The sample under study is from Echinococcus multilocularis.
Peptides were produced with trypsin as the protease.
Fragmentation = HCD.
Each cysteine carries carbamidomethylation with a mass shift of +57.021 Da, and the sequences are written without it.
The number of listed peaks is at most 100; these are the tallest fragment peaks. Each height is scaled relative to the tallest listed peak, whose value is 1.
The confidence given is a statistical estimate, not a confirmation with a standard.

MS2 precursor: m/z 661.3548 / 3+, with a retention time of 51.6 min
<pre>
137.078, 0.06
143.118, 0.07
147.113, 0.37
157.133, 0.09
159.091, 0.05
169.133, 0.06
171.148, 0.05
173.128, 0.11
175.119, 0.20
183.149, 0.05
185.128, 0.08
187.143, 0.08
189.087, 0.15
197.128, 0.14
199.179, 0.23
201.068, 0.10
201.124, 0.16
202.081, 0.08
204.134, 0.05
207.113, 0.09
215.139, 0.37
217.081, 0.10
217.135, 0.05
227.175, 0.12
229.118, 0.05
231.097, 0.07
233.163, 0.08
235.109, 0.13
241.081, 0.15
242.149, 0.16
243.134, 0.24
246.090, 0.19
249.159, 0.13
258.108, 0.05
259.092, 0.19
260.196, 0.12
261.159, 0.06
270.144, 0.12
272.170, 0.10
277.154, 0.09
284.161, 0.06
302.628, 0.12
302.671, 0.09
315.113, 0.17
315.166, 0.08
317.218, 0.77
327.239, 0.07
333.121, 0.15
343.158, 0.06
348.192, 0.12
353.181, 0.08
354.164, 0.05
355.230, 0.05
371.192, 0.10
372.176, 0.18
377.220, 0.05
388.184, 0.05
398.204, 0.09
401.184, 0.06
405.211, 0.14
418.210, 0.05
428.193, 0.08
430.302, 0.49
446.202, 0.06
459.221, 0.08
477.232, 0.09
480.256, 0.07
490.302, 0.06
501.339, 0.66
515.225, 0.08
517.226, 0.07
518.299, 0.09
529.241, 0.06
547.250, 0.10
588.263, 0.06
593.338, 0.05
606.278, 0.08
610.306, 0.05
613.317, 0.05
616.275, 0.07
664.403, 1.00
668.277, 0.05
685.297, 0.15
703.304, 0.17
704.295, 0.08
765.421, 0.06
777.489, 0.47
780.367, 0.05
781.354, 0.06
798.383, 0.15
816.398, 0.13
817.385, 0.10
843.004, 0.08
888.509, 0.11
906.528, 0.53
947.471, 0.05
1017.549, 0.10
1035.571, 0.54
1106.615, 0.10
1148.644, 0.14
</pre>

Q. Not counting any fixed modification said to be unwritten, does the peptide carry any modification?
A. No, none to report.

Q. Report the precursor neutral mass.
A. Computed: 1981.043 Da. Method: (m/z − 1.00728) × 3.

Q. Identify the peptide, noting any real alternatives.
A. MNSLTSSLLEEIYALGLK, probability 0.99

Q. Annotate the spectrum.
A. y1 147.113 | int(AL-CO) 157.133 | int(SL-CO) 173.128 | int(AL) 185.128 | int(LT-CO) 187.143 | int(TS) 189.087 | int(LT-H2O) 197.128 | int(LL-CO) 199.179 | int(SL) 201.124 | int(NS) 202.081 | int(YA-CO) 207.113 | int(LT) 215.139 | int(LL) 227.175 | int(EE-CO) 231.097 | int(YA) 235.109 | int(EE-H2O) 241.081 | int(ALG) 242.149 | int(LE) 243.134 | b2 246.090 | int(IY-CO) 249.159 | int(EE) 259.092 | y2 260.196 | int(IY) 277.154 | b3-H2O 315.113 | int(NSL) 315.166 | y3 317.218 | b3 333.121 | int(IYA) 348.192 | int(LEE-H2O) 354.164 | int(ALGL) 355.230 | int(LEE) 372.176 | int(YALG) 405.211 | a4 418.210 | b4-H2O 428.193 | y4 430.302 | b4 446.202 | int(EIYA) 477.232 | y5 501.339 | b5-H2O 529.241 | b5 547.250 | b6-H2O 616.275 | y6 664.403 | b7-H2O 703.304 | b7-NH3 704.295 | y7 777.489 | b8-H2O 816.398 | b8-NH3 817.385 | y8-H2O 888.509 | y8 906.528 | b9 947.471 | y9-H2O 1017.549 | y9 1035.571 | y10 1148.644